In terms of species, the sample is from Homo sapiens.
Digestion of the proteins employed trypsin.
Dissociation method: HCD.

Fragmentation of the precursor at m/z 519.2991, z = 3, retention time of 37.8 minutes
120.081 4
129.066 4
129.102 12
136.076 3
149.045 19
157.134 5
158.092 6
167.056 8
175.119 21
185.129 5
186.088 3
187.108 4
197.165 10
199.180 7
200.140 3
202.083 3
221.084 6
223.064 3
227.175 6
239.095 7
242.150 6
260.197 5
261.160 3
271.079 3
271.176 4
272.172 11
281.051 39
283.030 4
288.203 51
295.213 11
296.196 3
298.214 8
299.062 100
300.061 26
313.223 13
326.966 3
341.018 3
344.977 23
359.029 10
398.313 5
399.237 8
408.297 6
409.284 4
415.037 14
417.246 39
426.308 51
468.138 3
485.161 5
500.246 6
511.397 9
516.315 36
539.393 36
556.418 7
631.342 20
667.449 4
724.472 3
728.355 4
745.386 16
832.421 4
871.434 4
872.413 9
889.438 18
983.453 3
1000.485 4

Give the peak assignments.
[(175.12, "y1 +R"), (288.20, "y2 +I"), (417.25, "y3 +E"), (516.32, "y4 +V"), (631.34, "y5 +D"), (745.39, "y6 +N"), (832.42, "y7 +S"), (889.44, "y8 +G"), (200.14, "b2 +KA"), (313.22, "b3 +L"), (426.31, "b4 +L"), (539.39, "b5 +I"), (667.45, "b6 +Q"), (724.47, "b7 +G"), (158.09, "y1-NH3"), (271.18, "y2-NH3"), (399.24, "y3-H2O"), (728.36, "y6-NH3"), (871.43, "y8-H2O"), (872.41, "y8-NH3"), (500.25, "y9-H2O^2"), (295.21, "b3-H2O"), (296.20, "b3-NH3"), (408.30, "b4-H2O"), (409.28, "b4-NH3"), (398.31, "a4"), (511.40, "a5"), (157.13, "internal-AL-CO"), (185.13, "internal-AL"), (186.09, "internal-QG"), (199.18, "internal-LL-CO"), (202.08, "internal-SN"), (227.18, "internal-LL"), (242.15, "internal-IQ"), (298.21, "internal-ALL")]

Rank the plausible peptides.
KALLIQGSNDVEIR (99%)

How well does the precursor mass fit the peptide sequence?
Against the calculated m/z of 519.2983, the error is +1.6 ppm.

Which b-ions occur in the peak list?
b2, b3, b4, b5, b6 and b7.